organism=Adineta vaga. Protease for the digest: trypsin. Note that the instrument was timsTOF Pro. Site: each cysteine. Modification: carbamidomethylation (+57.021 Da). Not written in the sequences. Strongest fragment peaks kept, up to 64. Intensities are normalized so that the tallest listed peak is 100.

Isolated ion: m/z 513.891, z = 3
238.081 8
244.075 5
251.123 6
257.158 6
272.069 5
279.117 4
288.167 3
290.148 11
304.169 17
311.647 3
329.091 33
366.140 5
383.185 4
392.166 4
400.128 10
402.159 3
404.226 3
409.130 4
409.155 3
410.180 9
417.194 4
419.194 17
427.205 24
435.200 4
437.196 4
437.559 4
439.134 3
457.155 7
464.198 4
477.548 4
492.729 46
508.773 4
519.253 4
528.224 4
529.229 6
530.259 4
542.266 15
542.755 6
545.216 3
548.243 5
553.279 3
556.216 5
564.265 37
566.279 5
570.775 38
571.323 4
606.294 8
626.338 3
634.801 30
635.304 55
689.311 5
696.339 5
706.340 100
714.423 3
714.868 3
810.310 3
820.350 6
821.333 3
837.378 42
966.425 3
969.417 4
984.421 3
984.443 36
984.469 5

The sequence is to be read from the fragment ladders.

With a charge of 3+, the precursor at m/z 513.891 amounts to 1538.651 Da as a neutral molecule.

Start at 19.018 (water plus a proton) and follow the y series from the C-terminus:
y2 290.148: +271.130 = perhaps D + R (order unknown)
y3 427.205: +137.057 = H
y4 564.265: +137.060 = H
y5 635.304: +71.039 = A
y6 706.340: +71.036 = A
y7 837.378: +131.038 = M
y8 984.443: +147.065 = F
Whole peptide (MH+) minus the last y ion: 555.22 = an unresolved gap

Series: b; read from: N-terminus; start: a proton (1.007):
b? 272.069: +271.062 = an unresolved gap
b? 329.091: +57.022 = G
b? 400.128: +71.037 = A
b? 457.155: +57.027 = G
b? 556.216: +99.061 = V

Result: <gap 271.062>GAGVFMAAHH<gap 271.130>, incomplete where a mass is shown.

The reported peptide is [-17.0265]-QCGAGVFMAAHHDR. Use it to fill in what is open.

[-17.0265]-QC[+57.0215] accounts for the 271.062 gap (calc. 271.063).
DR accounts for the 271.130 gap (calc. 271.128).
The whole peptide comes to 1538.651 Da, against 1538.651 measured.

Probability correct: 99%
Ions assigned: y6+ (706.34); y5+ (635.30); y8++ (492.73); y7+ (837.38); y10++ (570.78); y4+ (564.27); y8+ (984.44); b3+ (329.09); y12++ (634.80); y3+ (427.21); int(GVF) (304.17); y7++ (419.19); y9++ (542.27); y2+ (290.15); b4+ (400.13); y3-NH3+ (410.18); y11++ (606.29); b5+ (457.16); y7-NH3+ (820.35); int(FM-CO) (251.12); b6+ (556.22); a2+ (244.08); b2+ (272.07); y6-NH3+ (689.31); int(FM) (279.12); a6+ (528.22); b5-H2O+ (439.13); y8-H2O+ (966.43)